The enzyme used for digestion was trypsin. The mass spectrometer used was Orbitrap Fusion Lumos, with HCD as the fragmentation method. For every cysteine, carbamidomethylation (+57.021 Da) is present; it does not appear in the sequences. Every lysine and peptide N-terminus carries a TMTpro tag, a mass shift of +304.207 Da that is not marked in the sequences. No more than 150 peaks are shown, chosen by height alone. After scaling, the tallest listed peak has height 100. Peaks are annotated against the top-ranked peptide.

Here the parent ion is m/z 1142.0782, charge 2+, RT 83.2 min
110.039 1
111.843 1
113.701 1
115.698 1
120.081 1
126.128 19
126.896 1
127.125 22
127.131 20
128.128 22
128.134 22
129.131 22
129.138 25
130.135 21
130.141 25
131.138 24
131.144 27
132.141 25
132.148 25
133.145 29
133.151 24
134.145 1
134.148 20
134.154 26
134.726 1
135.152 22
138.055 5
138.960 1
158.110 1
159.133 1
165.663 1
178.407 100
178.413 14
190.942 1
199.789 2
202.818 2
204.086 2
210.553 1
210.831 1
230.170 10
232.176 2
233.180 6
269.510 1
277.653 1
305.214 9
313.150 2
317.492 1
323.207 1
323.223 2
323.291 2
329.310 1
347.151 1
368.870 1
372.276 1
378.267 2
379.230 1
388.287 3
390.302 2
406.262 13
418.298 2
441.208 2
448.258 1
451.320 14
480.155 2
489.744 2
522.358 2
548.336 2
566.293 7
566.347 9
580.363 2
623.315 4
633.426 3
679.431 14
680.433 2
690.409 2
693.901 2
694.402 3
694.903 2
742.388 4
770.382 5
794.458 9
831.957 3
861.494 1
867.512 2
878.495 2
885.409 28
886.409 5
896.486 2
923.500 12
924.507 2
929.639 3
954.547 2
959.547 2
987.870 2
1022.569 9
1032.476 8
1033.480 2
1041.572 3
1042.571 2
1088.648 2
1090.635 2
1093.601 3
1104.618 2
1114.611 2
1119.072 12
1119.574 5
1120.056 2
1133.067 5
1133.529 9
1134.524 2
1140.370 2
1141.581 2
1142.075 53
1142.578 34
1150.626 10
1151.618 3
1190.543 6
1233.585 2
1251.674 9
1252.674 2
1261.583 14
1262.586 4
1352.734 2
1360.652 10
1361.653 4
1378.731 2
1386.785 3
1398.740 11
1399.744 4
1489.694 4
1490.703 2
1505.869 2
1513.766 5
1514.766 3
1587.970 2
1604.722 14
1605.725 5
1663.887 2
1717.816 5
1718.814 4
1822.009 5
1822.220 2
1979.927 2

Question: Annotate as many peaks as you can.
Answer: 451.32 y1 +K, 566.35 y2 +S[+27.9949], 679.43 y3 +I, 794.46 y4 +D, 923.50 y5 +E, 1022.57 y6 +V, 1093.60 y7 +A, 1150.63 y8 +G, 1251.67 y9 +T, 1398.74 y10 +F, 1513.77 y11 +D, 406.26 b1 +T, 566.29 b2 +C, 623.32 b3 +G, 770.38 b4 +F, 885.41 b5 +D, 1032.48 b6 +F, 1133.53 b7 +T, 1190.54 b8 +G, 1261.58 b9 +A, 1360.65 b10 +V, 1489.69 b11 +E, 1604.72 b12 +D, 1717.82 b13 +I, 548.34 y2-H2O, 378.27 a1, 742.39 a4, 1233.59 a9, 1133.07 prec-H2O^2, 1142.08 prec^2, 480.16 internal CGFD, 120.08 immonium F, 305.21 whole tag, 126.13 reporter, 127.13 reporter, 127.13 reporter, 128.13 reporter, 128.13 reporter, 129.13 reporter, 129.14 reporter, 130.14 reporter, 130.14 reporter, 131.14 reporter, 131.14 reporter, 132.14 reporter, 132.15 reporter, 133.15 reporter, 133.15 reporter, 134.15 reporter, 134.15 reporter, 134.15 reporter, 135.15 reporter, 680.43 y3 iso1, 886.41 b5 iso1, 924.51 y5 iso1, 1033.48 b6 iso1, 1134.52 b7 iso1, 1142.58 prec^2 iso1, 1252.67 y9 iso1, 1262.59 b9 iso1, 1361.65 b10 iso1, 1399.74 y10 iso1, 1490.70 b11 iso1, 1514.77 y11 iso1, 1605.73 b12 iso1, 1718.81 b13 iso1

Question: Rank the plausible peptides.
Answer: TCGFDFTGAVEDIS[+27.9949]K (fairly high, 90%)

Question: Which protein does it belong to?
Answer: Aspartate aminotransferase, mitochondrial (GOT2, P00505), residues 186 to 200.

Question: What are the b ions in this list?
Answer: b1, b2, b3, b4, b5, b6, b7, b8, b9, b10, b11, b12 and b13.

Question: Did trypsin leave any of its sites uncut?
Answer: The peptide contains none.

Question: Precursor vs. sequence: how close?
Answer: Referenced to the computed m/z of 1142.0766, the error is +1.4 ppm.